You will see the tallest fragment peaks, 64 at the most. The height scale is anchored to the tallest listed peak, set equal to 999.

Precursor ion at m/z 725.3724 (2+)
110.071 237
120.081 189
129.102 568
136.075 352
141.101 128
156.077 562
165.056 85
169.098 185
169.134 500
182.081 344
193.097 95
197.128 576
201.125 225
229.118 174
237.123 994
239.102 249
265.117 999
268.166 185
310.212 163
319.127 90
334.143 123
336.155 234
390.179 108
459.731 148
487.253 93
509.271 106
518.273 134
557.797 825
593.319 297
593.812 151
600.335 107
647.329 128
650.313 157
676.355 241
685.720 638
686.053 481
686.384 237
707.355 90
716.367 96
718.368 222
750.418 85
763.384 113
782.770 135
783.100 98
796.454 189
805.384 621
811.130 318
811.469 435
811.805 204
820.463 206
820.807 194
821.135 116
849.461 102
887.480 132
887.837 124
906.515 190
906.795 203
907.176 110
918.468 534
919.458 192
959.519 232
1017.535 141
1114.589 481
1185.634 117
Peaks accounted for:
  156.077 y1 +H
  390.179 y3 +AY
  518.273 y4 +K
  805.384 y7 +SAE
  918.468 y8 +I
  459.731 y8^2
  1017.535 y9 +V
  509.271 y9^2
  1114.589 y10 +P
  557.797 y10^2
  1185.634 y11 +A
  593.319 y11^2
  265.117 b2 +TY
  336.155 b3 +A
  237.123 a2
  716.367 prec-H2O^2
  141.101 int AP-CO
  169.098 int AP
  169.134 int PV-CO
  197.128 int PV
  201.125 int IS
  268.166 int APV
  310.212 int PVI
  110.071 imm(H)
  136.075 imm(Y)
  593.812 y11^2 M+1
  919.458 y8 M+1
What it could be: {"TYAPVISAEKAYH": "99%"}
PTMs: none | Error: +0.2 ppm | Measured neutral mass: 1448.730 Da | Residues the ladder does not order: T1-Y2, S7-E9, A11-Y12

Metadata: Origin (species): Homo sapiens. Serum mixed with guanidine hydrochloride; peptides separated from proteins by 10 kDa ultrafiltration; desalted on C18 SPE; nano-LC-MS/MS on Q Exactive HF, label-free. Experimental condition: material: blood serum; clinical group: healthy; extract: endogenous peptides (below 10 kDa ultrafiltrate, C18 desalted). Protease: none. What were the spectra measured on? Q Exactive HF.